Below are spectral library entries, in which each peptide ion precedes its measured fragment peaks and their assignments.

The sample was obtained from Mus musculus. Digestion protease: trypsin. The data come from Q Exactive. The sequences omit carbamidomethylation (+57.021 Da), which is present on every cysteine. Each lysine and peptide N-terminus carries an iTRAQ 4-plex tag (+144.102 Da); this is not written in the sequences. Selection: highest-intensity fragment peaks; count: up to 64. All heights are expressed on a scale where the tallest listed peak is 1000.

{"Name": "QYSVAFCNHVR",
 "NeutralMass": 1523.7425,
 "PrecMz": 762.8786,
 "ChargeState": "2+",
 "productMz": [110.071, 144.105, 145.108, 158.092, 159.092, 162.134, 175.119, 198.107, 207.138, 228.181, 237.135, 245.173, 258.193, 273.168, 274.186, 278.175, 284.183, 286.150, 291.215, 303.177, 318.169, 348.236, 392.262, 393.266, 394.219, 405.258, 411.246, 418.225, 436.232, 487.244, 505.252, 506.306, 508.261, 523.263, 550.260, 578.258, 579.346, 580.347, 602.250, 604.322, 622.333, 630.248, 685.319, 693.370, 706.402, 729.313, 744.399, 753.886, 754.373, 818.401, 832.385, 886.402, 903.425, 988.433, 1002.497, 1089.528, 1092.585, 1223.594, 1235.561, 1252.589, 1346.603, 1362.642, 1363.628, 1380.646],
 "rel_int": [225, 94, 762, 106, 211, 109, 819, 151, 124, 154, 125, 220, 121, 585, 131, 129, 108, 83, 1000, 256, 162, 154, 286, 383, 109, 195, 154, 163, 99, 104, 321, 98, 133, 219, 104, 141, 97, 161, 88, 143, 106, 90, 120, 172, 90, 117, 262, 104, 132, 118, 197, 103, 350, 96, 227, 472, 106, 134, 122, 570, 105, 142, 247, 763],
 "ion": ["imm(H)", "", "cleaved tag", "y1-NH3", "", "", "y1", "", "", "", "int HV", "a1", "", "b1", "y2", "", "", "", "", "", "", "", "", "", "y3-NH3", "", "y3", "b2-H2O", "b2", "", "b3-H2O", "", "y4-NH3", "b3", "", "", "", "", "", "b4-H2O", "b4", "", "y5", "b5", "", "", "", "", "p-NH3++", "", "y6", "y7-NH3", "y7", "", "y8", "y9", "", "", "y10-NH3", "y10", "", "", "", ""]}
ID confidence: 0.99

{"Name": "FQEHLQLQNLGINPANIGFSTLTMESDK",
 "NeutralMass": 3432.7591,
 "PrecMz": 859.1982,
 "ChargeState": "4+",
 "productMz": [120.081, 136.076, 138.055, 141.102, 145.109, 169.097, 200.139, 212.103, 227.103, 228.134, 242.150, 282.169, 283.140, 285.155, 291.215, 340.186, 343.673, 345.144, 356.193, 391.102, 396.224, 397.183, 400.214, 406.242, 450.246, 464.244, 493.274, 520.786, 529.300, 549.279, 570.818, 584.816, 604.307, 622.317, 627.839, 633.325, 641.837, 658.344, 684.383, 686.338, 689.354, 698.380, 718.378, 726.890, 753.357, 769.435, 783.436, 799.423, 831.942, 840.454, 852.416, 854.405, 923.454, 927.481, 967.489, 1040.565, 1068.538, 1149.549, 1155.568, 1168.624, 1282.667, 1359.659, 1475.732, 1574.805],
 "rel_int": [237, 263, 63, 89, 155, 117, 121, 88, 173, 193, 70, 64, 506, 146, 847, 112, 142, 72, 71, 1000, 84, 95, 84, 181, 91, 487, 440, 239, 79, 192, 63, 344, 117, 352, 82, 90, 728, 124, 88, 412, 85, 385, 174, 733, 350, 85, 127, 324, 99, 351, 145, 558, 324, 349, 187, 183, 117, 146, 147, 119, 76, 101, 90, 70],
 "ion": ["imm(F)", "", "", "int PA-CO", "cleaved tag", "int PA", "int NL-CO", "int NP", "", "int NL", "int LQ", "", "int NPA", "int NLG", "y1", "", "b4++", "", "int LQN", "", "int INPA", "int NPAN", "b5++", "y2", "", "b6++", "y3", "b7++", "", "b3", "", "b8++", "y4-H2O", "y4", "", "b9-NH3++", "b9++", "a4", "", "b4", "", "b10++", "b11-NH3++", "b11++", "y5", "", "b12++", "b5", "b13-NH3++", "b13++", "", "y6", "", "b6", "y7", "b7", "y8", "", "y9", "b8", "b9", "y11", "", ""]}
ID confidence: 0.99

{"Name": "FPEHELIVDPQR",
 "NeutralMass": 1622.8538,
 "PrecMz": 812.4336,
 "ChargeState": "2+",
 "productMz": [110.071, 136.075, 145.108, 145.114, 158.092, 174.134, 175.119, 202.130, 226.118, 227.103, 239.114, 243.145, 249.097, 264.182, 267.109, 273.167, 286.151, 287.219, 291.215, 292.178, 295.104, 313.161, 315.214, 336.166, 346.151, 358.257, 362.183, 364.161, 366.177, 380.193, 382.219, 383.203, 386.251, 388.268, 392.690, 396.151, 400.230, 424.145, 465.209, 485.321, 493.204, 498.230, 518.273, 578.291, 606.289, 627.336, 655.332, 707.373, 719.373, 727.409, 765.366, 784.370, 805.367, 822.392, 840.493, 891.412, 897.459, 933.467, 937.419, 969.536, 1106.594, 1139.473, 1332.691, 1479.755],
 "rel_int": [64, 30, 155, 19, 26, 26, 238, 56, 70, 17, 18, 17, 25, 40, 73, 46, 27, 49, 48, 67, 17, 18, 95, 25, 18, 35, 34, 48, 23, 23, 42, 101, 141, 18, 23, 17, 1000, 43, 18, 24, 69, 21, 50, 26, 83, 19, 23, 22, 44, 35, 21, 60, 24, 230, 67, 17, 48, 26, 39, 55, 43, 18, 87, 54],
 "ion": ["imm(H)", "", "cleaved tag", "", "y1-NH3", "", "y1", "", "int PQ", "int PE", "int EH-CO", "", "int EH-H2O", "a1", "int EH", "", "y2-NH3", "", "", "b1", "", "", "", "", "int PEH-H2O", "", "int HEL-H2O", "int PEH", "", "int HEL", "y3-H2O", "y3-NH3", "", "", "", "int EHE", "y3", "", "", "", "int PEHE", "y4-NH3", "b3", "", "int PEHEL", "a4", "b4", "", "int PEHELI", "y6", "", "b5", "", "", "y7", "", "b6", "", "", "y8", "y9", "", "y11", ""]}
ID confidence: 0.99